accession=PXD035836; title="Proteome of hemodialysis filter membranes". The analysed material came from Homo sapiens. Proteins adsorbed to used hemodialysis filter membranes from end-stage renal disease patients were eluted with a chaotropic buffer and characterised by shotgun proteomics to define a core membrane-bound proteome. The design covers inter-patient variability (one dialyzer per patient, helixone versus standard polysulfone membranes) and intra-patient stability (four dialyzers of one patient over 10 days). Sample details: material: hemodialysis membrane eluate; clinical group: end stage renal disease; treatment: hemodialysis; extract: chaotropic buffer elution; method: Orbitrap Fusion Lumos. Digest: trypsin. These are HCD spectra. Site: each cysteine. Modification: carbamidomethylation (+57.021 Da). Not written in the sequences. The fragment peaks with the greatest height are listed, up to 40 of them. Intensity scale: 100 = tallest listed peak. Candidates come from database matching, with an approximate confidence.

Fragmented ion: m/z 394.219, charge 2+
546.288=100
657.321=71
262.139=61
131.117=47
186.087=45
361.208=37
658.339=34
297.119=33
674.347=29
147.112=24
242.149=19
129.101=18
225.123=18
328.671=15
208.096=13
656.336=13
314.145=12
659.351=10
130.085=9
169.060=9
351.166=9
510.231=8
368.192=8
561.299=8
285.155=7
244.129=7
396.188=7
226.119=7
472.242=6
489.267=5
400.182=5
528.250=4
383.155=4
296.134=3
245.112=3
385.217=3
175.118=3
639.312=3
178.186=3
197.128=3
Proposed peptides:
- LQGQVDK: 99%
Modifications: none | Chemical formula: C33H58N10O12 | Matched intensity: 70% | Cleavages seen: 6 of 6 | Order not fixed by the main ion series: none
Matched peaks: 147.112 y(1) | 262.139 y(2) | 361.208 y(3) | 489.267 y(4) | 546.288 y(5) | 674.347 y(6) | 242.149 b(2) | 129.101 y(1)-H2O | 130.085 y(1)-NH3 | 244.129 y(2)-H2O | 245.112 y(2)-NH3 | 472.242 y(4)-NH3 | 656.336 y(6)-H2O | 657.321 y(6)-NH3 | 328.671 y(6)-H2O++ | 225.123 b(2)-NH3 | 385.217 parent-H2O++ | 186.087 internal-QG | 285.155 internal-GQV | 314.145 internal-QGQ | 400.182 internal-GQVD